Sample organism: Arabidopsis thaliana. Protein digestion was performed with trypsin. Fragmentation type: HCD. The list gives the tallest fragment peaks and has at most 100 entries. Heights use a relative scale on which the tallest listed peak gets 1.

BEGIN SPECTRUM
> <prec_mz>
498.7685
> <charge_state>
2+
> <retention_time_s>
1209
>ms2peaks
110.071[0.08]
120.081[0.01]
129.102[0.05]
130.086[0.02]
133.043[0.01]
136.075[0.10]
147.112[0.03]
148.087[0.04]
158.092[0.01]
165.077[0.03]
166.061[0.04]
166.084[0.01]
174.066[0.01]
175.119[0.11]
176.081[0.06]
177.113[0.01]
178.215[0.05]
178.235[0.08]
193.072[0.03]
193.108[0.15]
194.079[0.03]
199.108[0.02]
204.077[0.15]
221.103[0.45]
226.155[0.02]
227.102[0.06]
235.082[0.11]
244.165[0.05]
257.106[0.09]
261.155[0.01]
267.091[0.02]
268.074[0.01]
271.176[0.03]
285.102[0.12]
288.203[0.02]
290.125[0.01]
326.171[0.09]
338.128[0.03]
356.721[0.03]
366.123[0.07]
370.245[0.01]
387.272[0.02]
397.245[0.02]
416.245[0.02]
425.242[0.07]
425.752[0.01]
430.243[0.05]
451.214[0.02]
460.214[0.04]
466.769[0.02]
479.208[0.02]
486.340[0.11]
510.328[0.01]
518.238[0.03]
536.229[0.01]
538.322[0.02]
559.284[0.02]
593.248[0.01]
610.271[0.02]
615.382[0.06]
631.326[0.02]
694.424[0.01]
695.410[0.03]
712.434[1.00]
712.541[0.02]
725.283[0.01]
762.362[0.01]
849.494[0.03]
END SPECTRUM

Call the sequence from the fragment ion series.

A neutral mass of 995.522 Da follows from the precursor at m/z 498.7685 with charge 2+.

From the C-terminus, the y series, with water plus one proton (19.018) as its origin:
y1 175.119: +156.101 = R
y2 288.203: +113.084 = L/I
y3 387.272: +99.069 = V
y4 486.340: +99.068 = V
y5 615.382: +129.042 = E
y6 712.434: +97.052 = P
y7 849.494: +137.060 = H
From the last y ion to the whole peptide (MH+): 147.04 = M(+15.99)

b ions: N-terminus first, starting mass one proton (1.007):
b2 285.102: +284.095 = maybe H + M(+15.99); order not shown
b 610.271: +325.169 = a gap that this step does not resolve
From the last b ion to the whole peptide (MH+ - H2O): 368.25 = a gap that this step does not resolve

M(+15.99)HPEVVLR matches; calculated mass 995.522 Da. The steps do not tell L from I, so the letters chosen there are not shown by the ladders.

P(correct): 99%
Peak assignments: 712.434 y6 | 221.103 b2-CH4SO | 285.102 b2 | 486.340 y4 | 175.119 y1 | 326.171 internal-PEV | 257.106 a2 | 110.071 immonium H | 425.242 internal-PEVV | 227.102 internal-PE | 615.382 y5 | 695.410 y6-NH3 | 271.176 y2-NH3 | 849.494 y7 | 356.721 y6 2+ | 416.245 y7-H2O 2+ | 267.091 b2-H2O | 387.272 y3 | 466.769 prec-CH4SO 2+ | 538.322 internal-PEVVL | 288.203 y2 | 610.271 b5 | 199.108 internal-PE-CO | 370.245 y3-NH3 | 158.092 y1-NH3 | 694.424 y6-H2O